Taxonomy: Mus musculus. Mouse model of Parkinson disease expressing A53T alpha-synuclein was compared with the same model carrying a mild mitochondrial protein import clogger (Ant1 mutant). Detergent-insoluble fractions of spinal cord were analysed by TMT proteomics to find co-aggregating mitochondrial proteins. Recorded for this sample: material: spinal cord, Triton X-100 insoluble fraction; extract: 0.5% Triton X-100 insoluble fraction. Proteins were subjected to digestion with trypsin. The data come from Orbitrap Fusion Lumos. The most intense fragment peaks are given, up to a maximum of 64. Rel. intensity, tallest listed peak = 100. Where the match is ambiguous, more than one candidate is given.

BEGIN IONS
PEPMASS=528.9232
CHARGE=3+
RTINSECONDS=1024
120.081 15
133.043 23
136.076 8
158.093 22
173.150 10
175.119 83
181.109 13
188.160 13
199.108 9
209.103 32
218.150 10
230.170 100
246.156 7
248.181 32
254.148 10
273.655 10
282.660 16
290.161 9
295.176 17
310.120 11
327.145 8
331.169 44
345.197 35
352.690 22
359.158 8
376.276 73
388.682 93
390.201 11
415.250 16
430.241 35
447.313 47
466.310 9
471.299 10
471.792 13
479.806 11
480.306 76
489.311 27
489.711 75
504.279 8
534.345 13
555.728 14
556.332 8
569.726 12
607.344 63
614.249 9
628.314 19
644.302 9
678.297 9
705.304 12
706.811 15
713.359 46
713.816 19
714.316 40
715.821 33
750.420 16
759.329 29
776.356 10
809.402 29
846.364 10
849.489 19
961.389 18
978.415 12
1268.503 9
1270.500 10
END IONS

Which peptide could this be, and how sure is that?
* [+229.1629]-C[+57.0215]RDDSDC[+57.0215]AK[+229.1629]	99%

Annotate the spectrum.
230.170 is whole tag; 388.682 is b4^2; 489.711 is b6^2; 376.276 is y1; 607.344 is y3; 447.313 is y2; 331.169 is b3^2; 759.329 is b4-NH3; 809.402 is y5; 133.043 is immonium C(cam); 961.389 is b6-NH3; 978.415 is b6; 569.726 is b7^2; 390.201 is b1; 273.655 is b2^2; 846.364 is b5-NH3; 776.356 is b4; 644.302 is b3-NH3

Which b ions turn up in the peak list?
b1, b2, b3, b4, b6 and b7.

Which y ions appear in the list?
y1, y2, y3 and y5.